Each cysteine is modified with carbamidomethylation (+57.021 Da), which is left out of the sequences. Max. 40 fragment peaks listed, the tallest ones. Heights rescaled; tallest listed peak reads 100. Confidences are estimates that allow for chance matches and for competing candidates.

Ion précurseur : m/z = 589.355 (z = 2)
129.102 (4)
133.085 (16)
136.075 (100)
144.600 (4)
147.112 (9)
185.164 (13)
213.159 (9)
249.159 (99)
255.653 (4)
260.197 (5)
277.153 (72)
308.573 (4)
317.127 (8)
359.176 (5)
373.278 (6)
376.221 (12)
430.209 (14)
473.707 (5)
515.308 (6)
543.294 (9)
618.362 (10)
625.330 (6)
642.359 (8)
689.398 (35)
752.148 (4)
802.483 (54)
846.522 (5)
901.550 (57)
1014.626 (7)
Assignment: YLVLANMLIK
Confidence: 99%
Share of listed intensity explained: 88%
Bond coverage: 8 of 9
Protein's organism: Caenorhabditis elegans
Neutral mass: 1176.695 Da
Peaks accounted for: y1 at 147.112, y2 at 260.197, y3 at 373.278, y5 at 618.362, y6 at 689.398, y7 at 802.483, y8 at 901.550, y9 at 1014.626, b2 at 277.153, b3 at 376.221, y1-H2O at 129.102, a2 at 249.159, int(LV-CO) at 185.164, int(LV) at 213.159, int(ANM) at 317.127, int(NML) at 359.176, int(LANM) at 430.209, imm(Y) at 136.075

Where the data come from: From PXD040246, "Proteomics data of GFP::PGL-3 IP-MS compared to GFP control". Source organism: Caenorhabditis elegans. Sample details: material: embryos; treatment: heat stress (26 °C); extract: GFP-Trap immunoprecipitation. The enzyme used for digestion was trypsin. Instrument and fragmentation method: Orbitrap Exploris 480, HCD.